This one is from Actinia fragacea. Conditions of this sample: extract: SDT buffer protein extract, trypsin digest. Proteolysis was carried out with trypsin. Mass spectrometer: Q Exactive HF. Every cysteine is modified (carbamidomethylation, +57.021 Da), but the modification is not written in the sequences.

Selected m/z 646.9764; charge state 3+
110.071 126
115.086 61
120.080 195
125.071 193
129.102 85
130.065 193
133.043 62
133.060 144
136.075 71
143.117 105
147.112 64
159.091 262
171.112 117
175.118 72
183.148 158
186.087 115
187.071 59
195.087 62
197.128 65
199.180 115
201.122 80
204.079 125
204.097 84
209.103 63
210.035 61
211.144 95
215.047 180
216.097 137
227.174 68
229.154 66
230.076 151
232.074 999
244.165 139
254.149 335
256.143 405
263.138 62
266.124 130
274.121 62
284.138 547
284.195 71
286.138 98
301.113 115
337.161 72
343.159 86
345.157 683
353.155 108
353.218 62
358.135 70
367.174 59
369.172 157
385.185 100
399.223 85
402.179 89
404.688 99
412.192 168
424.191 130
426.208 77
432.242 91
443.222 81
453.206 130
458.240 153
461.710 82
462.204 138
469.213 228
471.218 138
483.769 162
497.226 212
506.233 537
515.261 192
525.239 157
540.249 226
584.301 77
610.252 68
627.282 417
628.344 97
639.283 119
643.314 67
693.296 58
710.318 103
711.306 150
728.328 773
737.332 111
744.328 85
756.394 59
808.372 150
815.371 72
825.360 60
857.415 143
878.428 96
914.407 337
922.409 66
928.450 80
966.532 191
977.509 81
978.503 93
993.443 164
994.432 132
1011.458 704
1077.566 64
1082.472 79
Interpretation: ACIIGLDGGAPWTSAGHANA - firm, 99%
Mods: only the fixed ones
Molecular formula: C83H127N25O27S
Theoretical neutral mass: 1937.9054 Da
Mass error: +1.0 ppm
Explained intensity: 65%
Cleavages seen: 14 of 19
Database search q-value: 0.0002
Source protein: Profilin (LOC116295971, A0A6P8HWP0)
Residues: 26-45
Precursor neutral mass: 1937.907 Da
Residues whose order the peaks leave open: A1-C2, D7-G9, H17-A18, N19-A20
Fragment assignments: imm H = 110.071, imm C(cam) = 133.043, internal IG-CO = 143.117, imm W = 159.091, internal IG = 171.112, y2-H2O+ = 186.087, y2-NH3+ = 187.071, internal GH = 195.087, internal II-CO = 199.180, a2+ = 204.079, y2+ = 204.097, internal HA = 209.103, internal SAG = 216.097, internal II = 227.174, internal DGG = 230.076, b2+ = 232.074, internal PW-CO = 256.143, internal AGH = 266.124, internal CI = 274.121, internal PW = 284.138, internal IIG = 284.195, internal GLD = 286.138, internal DGGA = 301.113, internal AGHA = 337.161, internal GLDG = 343.159, b3+ = 345.157, internal SAGH = 353.155, internal PWT-H2O = 367.174, internal PWT = 385.185, internal IGLD = 399.223, y4+ = 412.192, b4+ = 458.240, y5+ = 469.213, y10-H2O++ = 497.226, y10++ = 506.233, b5+ = 515.261, y6+ = 540.249, y7-NH3+ = 610.252, y7+ = 627.282, b6+ = 628.344, y8-H2O+ = 710.318, y8-NH3+ = 711.306, y8+ = 728.328, b9+ = 857.415, y9+ = 914.407, b10+ = 928.450, y10-H2O+ = 993.443, y10-NH3+ = 994.432, y10+ = 1011.458